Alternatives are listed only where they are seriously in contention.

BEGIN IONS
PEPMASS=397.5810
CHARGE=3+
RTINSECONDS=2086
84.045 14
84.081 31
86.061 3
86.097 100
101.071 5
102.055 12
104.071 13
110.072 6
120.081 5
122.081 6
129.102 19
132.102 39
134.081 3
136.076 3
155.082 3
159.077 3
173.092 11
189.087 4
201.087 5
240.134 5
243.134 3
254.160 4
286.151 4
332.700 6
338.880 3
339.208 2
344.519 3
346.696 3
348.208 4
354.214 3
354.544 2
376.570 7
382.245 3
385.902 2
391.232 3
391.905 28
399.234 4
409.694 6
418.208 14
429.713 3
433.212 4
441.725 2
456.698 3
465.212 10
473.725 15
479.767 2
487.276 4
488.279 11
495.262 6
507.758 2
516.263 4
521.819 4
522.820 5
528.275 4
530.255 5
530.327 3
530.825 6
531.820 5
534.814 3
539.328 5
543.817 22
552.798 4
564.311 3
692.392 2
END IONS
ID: KEKKIREFI (95%)
Modifications: none; Formula: C55H95N15O14; Share of listed intensity explained: 48%; Bond coverage: 4 of 8; From protein: GTPase-activating protein and VPS9 domain-containing protein 1 (GAPVD1, Q14C86); Protein positions: 1261-1269; Taxon: Homo sapiens; Observed mass: 1189.721 Da
Fragment ions: 132.102 [y1], 564.311 [y4], 339.208 [y5^2], 531.820 [y8^2], 530.327 [b8^2], 522.820 [y8-H2O^2], 240.134 [b2-H2O], 391.905 [p-NH3^3], 399.234 [internal IRE], 84.045 [immonium E-H2O], 84.081 [immonium K-NH3], 86.097 [immonium L/I], 102.055 [immonium E], 120.081 [immonium F]

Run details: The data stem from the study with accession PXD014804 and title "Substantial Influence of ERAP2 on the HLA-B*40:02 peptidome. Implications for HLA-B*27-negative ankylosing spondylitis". The material is from Homo sapiens. Take into account that no protease digestion was applied to these peptides. Fragmentation by HCD; spectra measured on Q Exactive.